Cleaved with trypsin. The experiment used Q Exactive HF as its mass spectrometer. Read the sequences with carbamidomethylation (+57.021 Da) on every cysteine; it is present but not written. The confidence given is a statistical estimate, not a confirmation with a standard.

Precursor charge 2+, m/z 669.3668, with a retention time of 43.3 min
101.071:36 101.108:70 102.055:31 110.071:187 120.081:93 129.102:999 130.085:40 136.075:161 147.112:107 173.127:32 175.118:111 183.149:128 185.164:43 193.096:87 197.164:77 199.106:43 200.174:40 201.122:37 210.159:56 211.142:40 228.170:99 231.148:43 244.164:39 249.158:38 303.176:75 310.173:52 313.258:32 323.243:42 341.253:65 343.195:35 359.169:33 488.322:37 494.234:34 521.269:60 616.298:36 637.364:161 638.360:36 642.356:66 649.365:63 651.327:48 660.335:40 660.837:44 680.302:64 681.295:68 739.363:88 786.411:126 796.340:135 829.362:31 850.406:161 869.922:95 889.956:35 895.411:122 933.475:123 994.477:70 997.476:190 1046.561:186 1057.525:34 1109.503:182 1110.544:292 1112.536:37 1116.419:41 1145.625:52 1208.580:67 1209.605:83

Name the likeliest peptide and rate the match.
1. KVLFGLTM[Oxidation]EQR - confident, 99%

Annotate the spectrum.
y1 175.12, y2 303.18, y5 680.30, y7 850.41, y8 997.48, b2 228.17, b3 341.25, b4 488.32, y7-CH4SO 786.41, y8-CH4SO 933.48, y9-CH4SO 1046.56, y10-CH4SO 1145.63, b2-H2O 210.16, b2-NH3 211.14, b3-H2O 323.24, a1 101.11, a2 200.17, a3 313.26, precursor-CH4SO^2+ 637.36, imm. Q 101.07, imm. E 102.06, imm. F 120.08
Likely co-fragmented peptide: KVDVVSCVMGSR/2 at m/z 668.84, with b3 343.20, y7 796.34, y8 895.41, y9 994.48, y10 1109.50, y11 1208.58